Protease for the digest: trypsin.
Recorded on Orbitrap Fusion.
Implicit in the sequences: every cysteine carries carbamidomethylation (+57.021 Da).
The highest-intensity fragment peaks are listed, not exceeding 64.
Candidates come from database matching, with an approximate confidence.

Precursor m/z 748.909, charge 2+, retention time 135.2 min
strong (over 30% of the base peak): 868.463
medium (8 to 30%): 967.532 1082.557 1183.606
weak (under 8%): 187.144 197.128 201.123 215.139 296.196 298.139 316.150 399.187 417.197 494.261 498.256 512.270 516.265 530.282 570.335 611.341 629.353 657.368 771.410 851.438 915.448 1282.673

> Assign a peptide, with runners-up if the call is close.
ITVTDVPNSPGVAAR
Assignment confidence: 99%

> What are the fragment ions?
y6 (570.335), y7 +S (657.368), y8 +N (771.410), y9 +P (868.463), y10 +V (967.532), y11 +D (1082.557), y12 +T (1183.606), y13 +V (1282.673), b2 +IT (215.139), b5 +VTD (530.282), b6 +V (629.353), y9-NH3 (851.438), b2-H2O (197.128), b3-H2O (296.196), b5-H2O (512.270), b6-H2O (611.341), a2 (187.144), int TV (201.123), int VTD-H2O (298.139), int VTD (316.150), int TVTD (417.197)

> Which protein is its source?
Aspartokinase (lysC, A0A2X0U2K4), residues 283 to 297 (other genes whose proteins hold it: 3).

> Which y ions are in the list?
y6, y7, y8, y9, y10, y11, y12 and y13.